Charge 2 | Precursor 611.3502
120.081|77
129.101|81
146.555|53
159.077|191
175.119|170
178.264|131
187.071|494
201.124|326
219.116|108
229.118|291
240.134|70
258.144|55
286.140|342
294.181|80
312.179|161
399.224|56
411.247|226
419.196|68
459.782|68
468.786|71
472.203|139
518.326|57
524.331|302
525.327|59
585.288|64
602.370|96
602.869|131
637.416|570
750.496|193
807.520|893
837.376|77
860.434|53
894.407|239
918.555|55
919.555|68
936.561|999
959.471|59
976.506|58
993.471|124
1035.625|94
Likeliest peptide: DAVEGILIVHR
Confidence in the match: secure, 99%
Alternatives: none in contention
Modified residues: none; Theoretical neutral mass: 1220.6877 Da; Precursor mass error: -1.5 ppm; Protein: SHC SH2 domain-binding protein 1 (SHCBP1, Q8NEM2); Position in protein: 442-452; Precursor neutral mass: 1220.686 Da; Residues the ladder does not order: D1-A2
Peak identities: a2 159.077, y1 175.119, b2 187.071, int VE-CO 201.124, int VE 229.118, a3 258.144, b3 286.140, y2 312.179, int VEGI 399.224, y3 411.247, y8-H2O(2+) 459.782, y8(2+) 468.786, b5 472.203, y9(2+) 518.326, y4 524.331, b6 585.288, y5 637.416, y6 750.496, y7 807.520, y8-H2O 918.555, y8 936.561, y9 1035.625

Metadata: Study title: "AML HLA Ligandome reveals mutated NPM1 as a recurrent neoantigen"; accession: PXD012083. Source organism: Homo sapiens. Sample details: clinical group: acute myeloid leukemia; extract: HLA-bound peptides (immunoprecipitation). The samples were not digested with a protease. Spectra were acquired by HCD fragmentation.